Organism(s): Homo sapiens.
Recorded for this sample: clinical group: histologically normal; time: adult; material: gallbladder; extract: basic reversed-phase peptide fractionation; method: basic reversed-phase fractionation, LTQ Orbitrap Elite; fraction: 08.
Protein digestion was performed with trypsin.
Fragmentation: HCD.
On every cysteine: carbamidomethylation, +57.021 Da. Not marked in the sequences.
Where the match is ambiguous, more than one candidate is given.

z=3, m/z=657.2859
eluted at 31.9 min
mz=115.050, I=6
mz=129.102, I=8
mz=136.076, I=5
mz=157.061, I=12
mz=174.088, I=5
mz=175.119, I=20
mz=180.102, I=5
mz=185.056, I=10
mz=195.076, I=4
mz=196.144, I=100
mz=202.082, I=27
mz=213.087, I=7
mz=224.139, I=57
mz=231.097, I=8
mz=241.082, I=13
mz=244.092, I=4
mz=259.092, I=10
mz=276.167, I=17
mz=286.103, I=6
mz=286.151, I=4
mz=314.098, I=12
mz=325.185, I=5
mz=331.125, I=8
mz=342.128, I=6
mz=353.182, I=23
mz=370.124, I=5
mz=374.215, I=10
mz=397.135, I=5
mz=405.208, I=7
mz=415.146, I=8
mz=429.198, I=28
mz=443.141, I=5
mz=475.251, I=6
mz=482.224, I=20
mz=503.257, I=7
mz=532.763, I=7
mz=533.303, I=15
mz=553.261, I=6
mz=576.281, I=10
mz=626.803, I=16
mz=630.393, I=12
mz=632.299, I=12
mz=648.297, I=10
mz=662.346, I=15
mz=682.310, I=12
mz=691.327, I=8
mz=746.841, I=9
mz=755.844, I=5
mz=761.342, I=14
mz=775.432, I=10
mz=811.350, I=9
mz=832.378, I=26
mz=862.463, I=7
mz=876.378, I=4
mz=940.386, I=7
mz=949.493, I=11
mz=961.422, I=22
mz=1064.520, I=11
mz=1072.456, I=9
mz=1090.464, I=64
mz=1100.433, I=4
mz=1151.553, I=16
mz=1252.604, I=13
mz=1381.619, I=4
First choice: SNEEEETSDSSLEKQ(+0.98)TR
Conf.: 99%
PTMs: deamidation on Q15
Chemical formula: C76H124N22O39
Theoretical neutral mass: 1968.8396 Da
Precursor mass error: -1.9 ppm
Intensity explained: 32%
Backbone bonds with an ion: 15 of 16
Source protein: Supervillin (SVIL, O95425)
Residues: 56-72
Taxon: Homo sapiens
Measured neutral mass: 1968.836 Da
Residues whose order the peaks leave open: S1-N2
Interpreted peaks:
mz=115.050, I=6, ann=n/a
mz=129.102, I=8, ann=n/a
mz=136.076, I=5, ann=n/a
mz=157.061, I=12, ann=n/a
mz=174.088, I=5, ann=a2
mz=175.119, I=20, ann=y1
mz=180.102, I=5, ann=n/a
mz=185.056, I=10, ann=b2-NH3
mz=195.076, I=4, ann=n/a
mz=196.144, I=100, ann=n/a
mz=202.082, I=27, ann=b2
mz=213.087, I=7, ann=n/a
mz=224.139, I=57, ann=n/a
mz=231.097, I=8, ann=n/a
mz=241.082, I=13, ann=n/a
mz=244.092, I=4, ann=n/a
mz=259.092, I=10, ann=n/a
mz=276.167, I=17, ann=y2
mz=286.103, I=6, ann=n/a
mz=286.151, I=4, ann=n/a
mz=314.098, I=12, ann=b3-NH3
mz=325.185, I=5, ann=n/a
mz=331.125, I=8, ann=b3
mz=342.128, I=6, ann=n/a
mz=353.182, I=23, ann=n/a
mz=370.124, I=5, ann=n/a
mz=374.215, I=10, ann=n/a
mz=397.135, I=5, ann=n/a
mz=405.208, I=7, ann=y3
mz=415.146, I=8, ann=n/a
mz=429.198, I=28, ann=n/a
mz=443.141, I=5, ann=b4-NH3
mz=475.251, I=6, ann=y8++
mz=482.224, I=20, ann=n/a
mz=503.257, I=7, ann=n/a
mz=532.763, I=7, ann=y9++
mz=533.303, I=15, ann=y4
mz=553.261, I=6, ann=n/a
mz=576.281, I=10, ann=y10++
mz=626.803, I=16, ann=y11++
mz=630.393, I=12, ann=n/a
mz=632.299, I=12, ann=n/a
mz=648.297, I=10, ann=n/a
mz=662.346, I=15, ann=y5
mz=682.310, I=12, ann=n/a
mz=691.327, I=8, ann=y12++
mz=746.841, I=9, ann=y13-H2O++
mz=755.844, I=5, ann=y13++
mz=761.342, I=14, ann=n/a
mz=775.432, I=10, ann=y6
mz=811.350, I=9, ann=n/a
mz=832.378, I=26, ann=n/a
mz=862.463, I=7, ann=y7
mz=876.378, I=4, ann=y15-NH3++
mz=940.386, I=7, ann=n/a
mz=949.493, I=11, ann=y8
mz=961.422, I=22, ann=n/a
mz=1064.520, I=11, ann=y9
mz=1072.456, I=9, ann=n/a
mz=1090.464, I=64, ann=n/a
mz=1100.433, I=4, ann=n/a
mz=1151.553, I=16, ann=y10
mz=1252.604, I=13, ann=y11
mz=1381.619, I=4, ann=n/a